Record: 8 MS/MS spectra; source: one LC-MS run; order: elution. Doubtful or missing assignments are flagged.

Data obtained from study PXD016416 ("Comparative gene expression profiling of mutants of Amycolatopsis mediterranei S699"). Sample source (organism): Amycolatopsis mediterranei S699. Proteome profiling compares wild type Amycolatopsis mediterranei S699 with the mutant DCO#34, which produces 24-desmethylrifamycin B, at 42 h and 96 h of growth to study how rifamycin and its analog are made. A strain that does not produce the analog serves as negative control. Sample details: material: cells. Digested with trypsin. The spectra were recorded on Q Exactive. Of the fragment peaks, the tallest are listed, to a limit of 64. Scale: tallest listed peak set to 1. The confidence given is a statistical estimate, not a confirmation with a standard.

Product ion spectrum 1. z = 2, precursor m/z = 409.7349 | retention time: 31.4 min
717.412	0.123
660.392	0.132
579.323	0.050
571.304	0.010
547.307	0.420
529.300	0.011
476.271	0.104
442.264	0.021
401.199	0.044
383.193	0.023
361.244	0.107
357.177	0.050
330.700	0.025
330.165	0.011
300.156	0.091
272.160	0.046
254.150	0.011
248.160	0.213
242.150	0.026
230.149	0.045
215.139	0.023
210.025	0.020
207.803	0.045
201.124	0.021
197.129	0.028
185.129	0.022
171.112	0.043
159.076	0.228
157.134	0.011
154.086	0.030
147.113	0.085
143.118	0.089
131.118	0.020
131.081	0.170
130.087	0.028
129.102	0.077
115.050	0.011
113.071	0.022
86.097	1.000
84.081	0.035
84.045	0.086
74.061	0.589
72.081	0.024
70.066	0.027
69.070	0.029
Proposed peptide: TGIADITK [confident, 99%]
Precursor mass error: +0.9 ppm | Cleavages seen: 7 of 7 | Organism: Amycolatopsis mediterranei
Peak identities:
717.412	0.123 = y7
660.392	0.132 = y6
579.323	0.050 = n/a
571.304	0.010 = b6
547.307	0.420 = y5
529.300	0.011 = y5-H2O
476.271	0.104 = y4
442.264	0.021 = n/a
401.199	0.044 = n/a
383.193	0.023 = n/a
361.244	0.107 = y3
357.177	0.050 = GIAD internal
330.700	0.025 = y6^2
330.165	0.011 = DIT internal
300.156	0.091 = IAD internal
272.160	0.046 = b3
254.150	0.011 = b3-H2O
248.160	0.213 = y2
242.150	0.026 = GIA internal
230.149	0.045 = y2-H2O
215.139	0.023 = IT internal
210.025	0.020 = n/a
207.803	0.045 = n/a
201.124	0.021 = n/a
197.129	0.028 = IT-H2O internal
185.129	0.022 = IA internal
171.112	0.043 = GI internal
159.076	0.228 = b2
157.134	0.011 = IA-CO internal
154.086	0.030 = n/a
147.113	0.085 = y1
143.118	0.089 = GI-CO internal
131.118	0.020 = n/a
131.081	0.170 = a2
130.087	0.028 = y1-NH3
129.102	0.077 = y1-H2O
115.050	0.011 = n/a
113.071	0.022 = n/a
86.097	1.000 = L/I immonium
84.081	0.035 = K-NH3 immonium
84.045	0.086 = n/a
74.061	0.589 = a1
72.081	0.024 = n/a
70.066	0.027 = n/a
69.070	0.029 = n/a

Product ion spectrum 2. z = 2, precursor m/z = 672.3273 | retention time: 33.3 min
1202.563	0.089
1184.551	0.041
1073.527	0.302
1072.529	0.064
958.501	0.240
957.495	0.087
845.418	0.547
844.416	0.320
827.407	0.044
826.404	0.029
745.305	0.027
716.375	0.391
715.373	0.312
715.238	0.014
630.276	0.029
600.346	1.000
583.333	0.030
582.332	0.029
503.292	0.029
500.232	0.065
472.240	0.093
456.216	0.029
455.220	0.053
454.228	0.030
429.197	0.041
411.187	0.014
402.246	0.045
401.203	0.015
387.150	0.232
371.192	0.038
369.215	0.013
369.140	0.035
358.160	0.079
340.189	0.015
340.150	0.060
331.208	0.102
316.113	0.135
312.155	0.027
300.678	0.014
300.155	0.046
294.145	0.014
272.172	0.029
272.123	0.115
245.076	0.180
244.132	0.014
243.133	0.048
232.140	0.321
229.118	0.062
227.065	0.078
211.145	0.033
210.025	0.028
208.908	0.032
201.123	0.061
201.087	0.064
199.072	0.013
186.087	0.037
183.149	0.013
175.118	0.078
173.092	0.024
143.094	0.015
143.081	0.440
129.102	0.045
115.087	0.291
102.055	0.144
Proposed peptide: AAEDLEDPTAVGR [confident, 99%]
Precursor mass error: +2.7 ppm | Cleavages seen: 11 of 12 | Organism: Amycolatopsis mediterranei
Peak identities:
1202.563	0.089 = n/a
1184.551	0.041 = y11-NH3
1073.527	0.302 = n/a
1072.529	0.064 = y10
958.501	0.240 = n/a
957.495	0.087 = y9
845.418	0.547 = n/a
844.416	0.320 = y8
827.407	0.044 = n/a
826.404	0.029 = y8-H2O
745.305	0.027 = n/a
716.375	0.391 = n/a
715.373	0.312 = y7
715.238	0.014 = n/a
630.276	0.029 = n/a
600.346	1.000 = y6
583.333	0.030 = n/a
582.332	0.029 = y6-H2O
503.292	0.029 = y5
500.232	0.065 = b5
472.240	0.093 = a5
456.216	0.029 = n/a
455.220	0.053 = n/a
454.228	0.030 = n/a
429.197	0.041 = AEDL internal
411.187	0.014 = n/a
402.246	0.045 = y4
401.203	0.015 = n/a
387.150	0.232 = b4
371.192	0.038 = n/a
369.215	0.013 = PTAV internal
369.140	0.035 = b4-H2O
358.160	0.079 = EDL internal
340.189	0.015 = n/a
340.150	0.060 = EDL-H2O internal
331.208	0.102 = y3
316.113	0.135 = AED internal
312.155	0.027 = n/a
300.678	0.014 = y6^2
300.155	0.046 = n/a
294.145	0.014 = n/a
272.172	0.029 = n/a
272.123	0.115 = b3
245.076	0.180 = ED internal
244.132	0.014 = a3
243.133	0.048 = LE internal
232.140	0.321 = y2
229.118	0.062 = DL internal
227.065	0.078 = ED-H2O internal
211.145	0.033 = n/a
210.025	0.028 = n/a
208.908	0.032 = n/a
201.123	0.061 = DL-CO internal
201.087	0.064 = AE internal
199.072	0.013 = n/a
186.087	0.037 = n/a
183.149	0.013 = n/a
175.118	0.078 = y1
173.092	0.024 = TA internal
143.094	0.015 = n/a
143.081	0.440 = b2
129.102	0.045 = n/a
115.087	0.291 = a2
102.055	0.144 = E immonium

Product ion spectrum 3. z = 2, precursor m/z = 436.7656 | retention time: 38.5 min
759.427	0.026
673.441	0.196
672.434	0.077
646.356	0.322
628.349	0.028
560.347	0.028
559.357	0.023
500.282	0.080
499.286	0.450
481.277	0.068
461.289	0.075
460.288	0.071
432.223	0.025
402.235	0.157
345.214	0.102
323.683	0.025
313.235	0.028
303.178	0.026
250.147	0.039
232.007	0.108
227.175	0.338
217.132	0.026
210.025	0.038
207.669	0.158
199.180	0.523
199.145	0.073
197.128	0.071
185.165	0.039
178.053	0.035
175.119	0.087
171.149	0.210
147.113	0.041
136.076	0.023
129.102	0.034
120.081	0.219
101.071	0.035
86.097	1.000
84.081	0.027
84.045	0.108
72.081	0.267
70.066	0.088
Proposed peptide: LLFPGPTK [confident, 99%]
Precursor mass error: -0.1 ppm | Cleavages seen: 5 of 7 | Organism: Amycolatopsis mediterranei
Peak identities:
759.427	0.026 = n/a
673.441	0.196 = n/a
672.434	0.077 = n/a
646.356	0.322 = y6
628.349	0.028 = y6-H2O
560.347	0.028 = n/a
559.357	0.023 = n/a
500.282	0.080 = n/a
499.286	0.450 = y5
481.277	0.068 = y5-H2O
461.289	0.075 = n/a
460.288	0.071 = n/a
432.223	0.025 = n/a
402.235	0.157 = y4
345.214	0.102 = y3
323.683	0.025 = y6^2
313.235	0.028 = n/a
303.178	0.026 = n/a
250.147	0.039 = y5^2
232.007	0.108 = n/a
227.175	0.338 = b2
217.132	0.026 = n/a
210.025	0.038 = n/a
207.669	0.158 = n/a
199.180	0.523 = a2
199.145	0.073 = n/a
197.128	0.071 = n/a
185.165	0.039 = n/a
178.053	0.035 = n/a
175.119	0.087 = n/a
171.149	0.210 = n/a
147.113	0.041 = y1
136.076	0.023 = n/a
129.102	0.034 = y1-H2O
120.081	0.219 = F immonium
101.071	0.035 = n/a
86.097	1.000 = L/I immonium
84.081	0.027 = K-NH3 immonium
84.045	0.108 = n/a
72.081	0.267 = n/a
70.066	0.088 = P immonium

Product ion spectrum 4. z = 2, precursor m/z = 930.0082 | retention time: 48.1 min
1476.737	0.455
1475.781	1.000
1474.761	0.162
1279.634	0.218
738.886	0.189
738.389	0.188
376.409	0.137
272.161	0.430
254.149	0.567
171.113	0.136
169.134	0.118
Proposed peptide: VATIPVGGSNDLGALGYVR [possible, 60%]
Peak identities:
1476.737	0.455 = n/a
1475.781	1.000 = n/a
1474.761	0.162 = y15
1279.634	0.218 = n/a
738.886	0.189 = n/a
738.389	0.188 = n/a
376.409	0.137 = n/a
272.161	0.430 = b3
254.149	0.567 = b3-H2O
171.113	0.136 = b2
169.134	0.118 = n/a

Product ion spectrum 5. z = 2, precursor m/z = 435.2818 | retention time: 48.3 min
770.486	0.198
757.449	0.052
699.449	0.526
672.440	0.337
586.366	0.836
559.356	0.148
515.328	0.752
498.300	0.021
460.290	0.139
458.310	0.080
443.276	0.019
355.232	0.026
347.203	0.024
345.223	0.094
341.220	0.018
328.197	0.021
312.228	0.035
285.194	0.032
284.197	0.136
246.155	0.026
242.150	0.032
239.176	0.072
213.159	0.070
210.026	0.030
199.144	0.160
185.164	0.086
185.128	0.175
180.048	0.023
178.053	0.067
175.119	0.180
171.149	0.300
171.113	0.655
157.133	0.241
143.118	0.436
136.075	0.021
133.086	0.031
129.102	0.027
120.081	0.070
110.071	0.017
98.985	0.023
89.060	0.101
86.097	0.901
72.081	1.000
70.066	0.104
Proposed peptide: VALAGLVAR [confident, 99%]
Precursor mass error: -0.4 ppm | Cleavages seen: 8 of 8 | Organism: Amycolatopsis mediterranei
Peak identities:
770.486	0.198 = y8
757.449	0.052 = n/a
699.449	0.526 = y7
672.440	0.337 = n/a
586.366	0.836 = y6
559.356	0.148 = n/a
515.328	0.752 = y5
498.300	0.021 = y5-NH3
460.290	0.139 = n/a
458.310	0.080 = y4
443.276	0.019 = n/a
355.232	0.026 = b4
347.203	0.024 = n/a
345.223	0.094 = y3
341.220	0.018 = AGLV internal
328.197	0.021 = y3-NH3
312.228	0.035 = n/a
285.194	0.032 = n/a
284.197	0.136 = b3
246.155	0.026 = y2
242.150	0.032 = LAG internal
239.176	0.072 = n/a
213.159	0.070 = LV internal
210.026	0.030 = n/a
199.144	0.160 = n/a
185.164	0.086 = LV-CO internal
185.128	0.175 = AL internal
180.048	0.023 = n/a
178.053	0.067 = n/a
175.119	0.180 = y1
171.149	0.300 = n/a
171.113	0.655 = b2
157.133	0.241 = AL-CO internal
143.118	0.436 = a2
136.075	0.021 = n/a
133.086	0.031 = n/a
129.102	0.027 = n/a
120.081	0.070 = n/a
110.071	0.017 = n/a
98.985	0.023 = n/a
89.060	0.101 = n/a
86.097	0.901 = L/I immonium
72.081	1.000 = V immonium
70.066	0.104 = n/a
Probable second peptide in the scan: VVLVLATR (2+), giving 199.14 b2; 312.23 b3; 347.20 y3; 460.29 y4; 559.36 y5; 672.44 y6

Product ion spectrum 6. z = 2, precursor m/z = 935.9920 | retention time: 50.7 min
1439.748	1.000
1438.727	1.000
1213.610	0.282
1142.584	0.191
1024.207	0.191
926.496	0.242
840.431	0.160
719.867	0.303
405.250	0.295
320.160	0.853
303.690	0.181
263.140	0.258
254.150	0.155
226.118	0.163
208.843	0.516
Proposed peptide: VYGIPQATDTQVLFYR [probable, 90%]
Precursor mass error: +3.7 ppm | Cleavages seen: 6 of 15 | Organism: Amycolatopsis mediterranei
Peak identities:
1439.748	1.000 = n/a
1438.727	1.000 = y12
1213.610	0.282 = y10
1142.584	0.191 = y9
1024.207	0.191 = n/a
926.496	0.242 = y7
840.431	0.160 = n/a
719.867	0.303 = y12^2
405.250	0.295 = n/a
320.160	0.853 = b3
303.690	0.181 = n/a
263.140	0.258 = b2
254.150	0.155 = n/a
226.118	0.163 = PQ internal
208.843	0.516 = n/a

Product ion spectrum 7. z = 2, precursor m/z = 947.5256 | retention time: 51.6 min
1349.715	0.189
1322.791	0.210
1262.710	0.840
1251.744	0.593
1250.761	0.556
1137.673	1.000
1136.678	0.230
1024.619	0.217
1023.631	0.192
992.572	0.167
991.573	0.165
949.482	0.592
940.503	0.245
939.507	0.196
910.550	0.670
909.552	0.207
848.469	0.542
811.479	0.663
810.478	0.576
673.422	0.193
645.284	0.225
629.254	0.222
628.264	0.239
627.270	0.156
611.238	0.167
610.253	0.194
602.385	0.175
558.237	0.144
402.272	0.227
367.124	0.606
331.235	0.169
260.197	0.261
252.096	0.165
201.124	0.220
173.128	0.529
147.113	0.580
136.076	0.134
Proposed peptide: SLGSDNAINIVHATVAALK [confident, 99%]
Precursor mass error: +2.5 ppm | Cleavages seen: 11 of 18 | Organism: Amycolatopsis mediterranei
Peak identities:
1349.715	0.189 = n/a
1322.791	0.210 = n/a
1262.710	0.840 = n/a
1251.744	0.593 = n/a
1250.761	0.556 = n/a
1137.673	1.000 = n/a
1136.678	0.230 = y11
1024.619	0.217 = n/a
1023.631	0.192 = n/a
992.572	0.167 = n/a
991.573	0.165 = n/a
949.482	0.592 = n/a
940.503	0.245 = n/a
939.507	0.196 = n/a
910.550	0.670 = n/a
909.552	0.207 = y9
848.469	0.542 = n/a
811.479	0.663 = n/a
810.478	0.576 = y8
673.422	0.193 = y7
645.284	0.225 = b7
629.254	0.222 = n/a
628.264	0.239 = b7-NH3
627.270	0.156 = b7-H2O
611.238	0.167 = n/a
610.253	0.194 = n/a
602.385	0.175 = y6
558.237	0.144 = n/a
402.272	0.227 = y4
367.124	0.606 = n/a
331.235	0.169 = y3
260.197	0.261 = y2
252.096	0.165 = n/a
201.124	0.220 = b2
173.128	0.529 = a2
147.113	0.580 = y1
136.076	0.134 = n/a

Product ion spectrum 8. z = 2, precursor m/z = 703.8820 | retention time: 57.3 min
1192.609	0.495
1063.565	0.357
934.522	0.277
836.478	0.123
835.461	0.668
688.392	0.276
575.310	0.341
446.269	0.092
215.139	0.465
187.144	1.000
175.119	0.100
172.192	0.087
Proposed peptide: TLEEVFLELTGR [confident, 99%]
Precursor mass error: +2.9 ppm | Cleavages seen: 8 of 11 | Organism: Amycolatopsis mediterranei
Peak identities:
1192.609	0.495 = y10
1063.565	0.357 = y9
934.522	0.277 = y8
836.478	0.123 = n/a
835.461	0.668 = y7
688.392	0.276 = y6
575.310	0.341 = y5
446.269	0.092 = y4
215.139	0.465 = b2
187.144	1.000 = a2
175.119	0.100 = y1
172.192	0.087 = n/a